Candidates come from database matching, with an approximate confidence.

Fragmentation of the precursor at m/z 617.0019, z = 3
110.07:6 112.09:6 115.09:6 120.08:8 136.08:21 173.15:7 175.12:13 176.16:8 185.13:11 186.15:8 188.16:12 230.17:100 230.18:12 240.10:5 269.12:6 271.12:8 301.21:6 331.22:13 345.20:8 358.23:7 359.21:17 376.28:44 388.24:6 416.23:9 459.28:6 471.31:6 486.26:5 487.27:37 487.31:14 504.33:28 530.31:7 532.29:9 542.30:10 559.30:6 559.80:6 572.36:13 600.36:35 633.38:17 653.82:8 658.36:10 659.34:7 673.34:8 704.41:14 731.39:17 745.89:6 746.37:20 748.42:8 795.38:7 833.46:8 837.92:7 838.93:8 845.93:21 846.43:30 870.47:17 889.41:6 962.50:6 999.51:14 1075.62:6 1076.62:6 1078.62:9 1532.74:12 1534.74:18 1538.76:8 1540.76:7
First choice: (+229.16)-EQLMREEAEQK(+229.16)
Reliability: 99%
Chemical formula: C72[13C]8H135N19[15N]2O26S; Theoretical neutral mass: 1847.9817 Da; Precursor error: +1.2 ppm; Intensity explained: 51%; Bond coverage: 10 of 10; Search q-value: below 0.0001; Source protein: Caprin-1 (CAPRIN1, Q14444); Location: 134-144
Ion assignments: 376.28 (y1) | 504.33 (y2) | 633.38 (y3) | 704.41 (y4) | 833.46 (y5) | 962.50 (y6) | 559.80 (y7++) | 745.89 (y10++) | 359.21 (b1) | 487.27 (b2) | 600.36 (b3) | 731.39 (b4) | 673.34 (b9++) | 487.31 (y2-NH3) | 870.47 (b5-NH3) | 999.51 (b6-NH3) | 331.22 (a1) | 459.28 (a2) | 572.36 (a3) | 112.09 (imm(R-NH3)) | 230.17 (whole tag)

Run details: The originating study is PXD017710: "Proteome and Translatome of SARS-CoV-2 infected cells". Sampled organism(s): Homo sapiens. Protein digestion was performed with trypsin. Instrument used: Q Exactive HF. Fragmentation used: HCD.